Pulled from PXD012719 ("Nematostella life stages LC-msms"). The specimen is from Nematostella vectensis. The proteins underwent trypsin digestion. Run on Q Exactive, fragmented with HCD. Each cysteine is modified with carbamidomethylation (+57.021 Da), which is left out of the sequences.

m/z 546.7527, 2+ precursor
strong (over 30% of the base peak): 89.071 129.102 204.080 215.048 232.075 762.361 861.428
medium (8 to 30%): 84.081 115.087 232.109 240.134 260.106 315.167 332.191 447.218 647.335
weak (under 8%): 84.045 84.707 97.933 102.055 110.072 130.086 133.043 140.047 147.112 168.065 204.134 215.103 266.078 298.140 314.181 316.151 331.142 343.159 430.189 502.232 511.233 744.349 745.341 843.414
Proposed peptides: {"ACVDTVDQGK": "99%"}
Modified residues: only the fixed ones
Chemical formula: C43H73N13O18S
Calculated mass: 1091.4917 Da
Mass error: -0.8 ppm
Intensity explained: 70%
Bond coverage: 8 of 9
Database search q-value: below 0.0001
Protein match: Isocitrate dehydrogenase [NADP] (NEMVEDRAFT_v1g205753, A7S2F7)
Taxon: Nematostella vectensis
Labelled peaks: 232.08 b2, 861.43 y8, 762.36 y7, 204.08 a2, 129.10 y1-H2O, 332.19 y3, 84.08 imm. K-NH3, 232.11 internal CV-CO, 447.22 y4, 647.34 y6, 315.17 y3-NH3, 260.11 internal CV, 130.09 y1-NH3, 84.05 imm. Q-NH3, 331.14 b3, 204.13 y2, 314.18 y3-H2O, 147.11 y1, 502.23 y9-H2O++, 744.35 y7-H2O, 843.41 y8-H2O, 316.15 internal VDT, 511.23 y9++, 133.04 imm. C(cam), 745.34 y7-NH3, 343.16 internal VDQ, 215.10 internal VD, 430.19 y4-NH3, 298.14 internal VDT-H2O